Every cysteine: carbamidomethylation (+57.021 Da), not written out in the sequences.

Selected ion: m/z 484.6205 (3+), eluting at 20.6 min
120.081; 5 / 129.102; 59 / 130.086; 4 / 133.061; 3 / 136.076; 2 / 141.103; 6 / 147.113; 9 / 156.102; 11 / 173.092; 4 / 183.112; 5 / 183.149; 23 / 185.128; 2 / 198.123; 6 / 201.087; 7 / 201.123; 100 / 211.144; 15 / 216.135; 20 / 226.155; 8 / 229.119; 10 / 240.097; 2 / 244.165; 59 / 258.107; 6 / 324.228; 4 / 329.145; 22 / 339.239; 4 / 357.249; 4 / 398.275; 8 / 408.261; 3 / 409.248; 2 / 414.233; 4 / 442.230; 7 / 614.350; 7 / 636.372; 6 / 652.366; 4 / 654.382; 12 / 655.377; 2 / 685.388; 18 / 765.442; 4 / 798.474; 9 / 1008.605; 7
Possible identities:
1. DISKPIIAEQIPK, very high
Chemical formula: C66H114N16O20
Monoisotopic mass: 1450.8395 Da
Backbone bonds with an ion: 8 of 12
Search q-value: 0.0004
Order taken from the database: D1-I2, S3-K4, P5-I6, E9-Q10
Ions assigned:
  147.113 y1
  244.165 y2
  357.249 y3
  614.350 y5
  685.388 y6
  798.474 y7
  1008.605 y9
  229.119 b2
  654.382 b6
  129.102 y1-H2O
  130.086 y1-NH3
  226.155 y2-H2O
  339.239 y3-H2O
  636.372 b6-H2O
  201.123 a2
  173.092 int AE-CO
  183.149 int PI-CO
  185.128 int IA
  198.123 int SK-H2O
  201.087 int AE
  211.144 int PI
  216.135 int SK
  240.097 int EQ-H2O
  258.107 int EQ
  324.228 int PII
  329.145 int AEQ
  442.230 int IAEQ
  652.366 int PIIAEQ

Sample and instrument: Proteins were digested with trypsin. Instrument of acquisition: Q Exactive.